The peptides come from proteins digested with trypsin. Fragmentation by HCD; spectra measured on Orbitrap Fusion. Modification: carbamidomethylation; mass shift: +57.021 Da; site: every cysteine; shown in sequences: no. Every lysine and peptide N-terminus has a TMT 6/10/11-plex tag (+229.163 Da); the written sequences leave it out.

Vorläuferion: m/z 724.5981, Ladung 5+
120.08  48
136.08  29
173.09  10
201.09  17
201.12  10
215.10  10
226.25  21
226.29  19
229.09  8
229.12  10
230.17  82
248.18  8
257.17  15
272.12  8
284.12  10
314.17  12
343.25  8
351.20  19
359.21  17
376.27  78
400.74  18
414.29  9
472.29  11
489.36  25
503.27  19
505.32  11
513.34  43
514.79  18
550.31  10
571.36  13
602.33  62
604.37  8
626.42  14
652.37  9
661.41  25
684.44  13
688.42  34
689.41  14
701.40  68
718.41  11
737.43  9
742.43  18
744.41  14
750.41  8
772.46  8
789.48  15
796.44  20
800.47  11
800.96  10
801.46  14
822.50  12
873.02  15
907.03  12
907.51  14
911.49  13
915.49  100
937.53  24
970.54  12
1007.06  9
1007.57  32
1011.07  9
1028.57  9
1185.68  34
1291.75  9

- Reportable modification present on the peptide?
  No, none to report.

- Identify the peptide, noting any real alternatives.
  - EGSVVVDLAAEAGGNFETTKPGELYIHK (very strong, 99%)

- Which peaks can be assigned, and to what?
  120.08: F immonium, 136.08: Y immonium, 173.09: internal AE-CO, 201.09: internal AE, 201.12: internal DL-CO, 215.10: internal VD, 229.09: internal GGN, 229.12: internal DL, 230.17: tag ion, 257.17: y2(2+), 272.12: internal AAE, 284.12: internal PGE, 314.17: internal VVD, 359.21: b1, 376.27: y1, 503.27: b3, 513.34: y2, 602.33: b4, 626.42: y3, 701.40: b5, 750.41: y16(3+), 772.46: y4-NH3, 789.48: y4, 800.47: b6, 822.50: y10(2+), 873.02: y11(2+), 915.49: b7, 937.53: y12(2+), 1011.07: y13(2+), 1028.57: b8, 1185.68: y8

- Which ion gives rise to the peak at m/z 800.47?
  The ion b6 gives the peak at m/z 800.47; it corresponds to the first 6 residues (EGSVVV), charge 1+.

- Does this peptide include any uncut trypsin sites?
  No, none.

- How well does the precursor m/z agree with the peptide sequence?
  -0.2 ppm, based on a calculated m/z of 724.5983.